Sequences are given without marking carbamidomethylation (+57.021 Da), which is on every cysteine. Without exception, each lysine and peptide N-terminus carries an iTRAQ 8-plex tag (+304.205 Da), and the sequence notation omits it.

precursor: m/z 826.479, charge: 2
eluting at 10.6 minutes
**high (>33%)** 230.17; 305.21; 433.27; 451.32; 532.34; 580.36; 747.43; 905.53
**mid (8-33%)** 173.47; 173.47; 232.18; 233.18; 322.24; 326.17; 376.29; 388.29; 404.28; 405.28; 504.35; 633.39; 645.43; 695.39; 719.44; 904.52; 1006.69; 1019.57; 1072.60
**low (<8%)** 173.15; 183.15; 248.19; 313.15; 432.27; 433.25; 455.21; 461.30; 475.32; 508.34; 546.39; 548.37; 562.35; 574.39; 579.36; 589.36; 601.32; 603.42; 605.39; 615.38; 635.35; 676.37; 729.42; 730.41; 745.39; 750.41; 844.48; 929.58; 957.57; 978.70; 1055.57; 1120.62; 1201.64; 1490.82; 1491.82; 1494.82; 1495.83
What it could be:
* QVTNPIDEK [0.99]
Modifications: only the fixed ones | Elemental formula: C58[13C]14H122N18[15N]2O23 | Intensity explained: 66% | Bond coverage: 8 of 8 | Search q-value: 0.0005 | Source protein: DNA-directed RNA polymerase I subunit RPA43 (RPA43, P46669) | Taxon: Saccharomyces cerevisiae | Stretches of unproven order: none
Fragment assignments: {"451.32": "y1", "580.36": "y2", "695.39": "y3", "905.53": "y5", "1019.57": "y6", "1120.62": "y7", "433.27": "b1", "532.34": "b2", "633.39": "b3", "747.43": "b4", "844.48": "b5", "957.57": "b6", "1072.60": "b7", "1201.64": "b8", "562.35": "y2-H2O", "615.38": "b3-H2O", "729.42": "b4-H2O", "730.41": "b4-NH3", "1055.57": "b7-NH3", "405.28": "a1", "504.35": "a2", "605.39": "a3", "719.44": "a4", "929.58": "a6", "313.15": "int TNP", "326.17": "int PID", "455.21": "int PIDE", "305.21": "intact tag"}

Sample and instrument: The sample material stems from Saccharomyces cerevisiae. The study presents a quality control platform for isobaric-tag (TMTpro) quantification built on a Triple Knock-Out yeast digest standard, in which knockout channels reveal ratio compression from ion interference. Labelled standard digests are acquired with different acquisition methods to compare interference and instrument performance. Protein cleavage by trypsin. The data were collected using HCD fragmentation.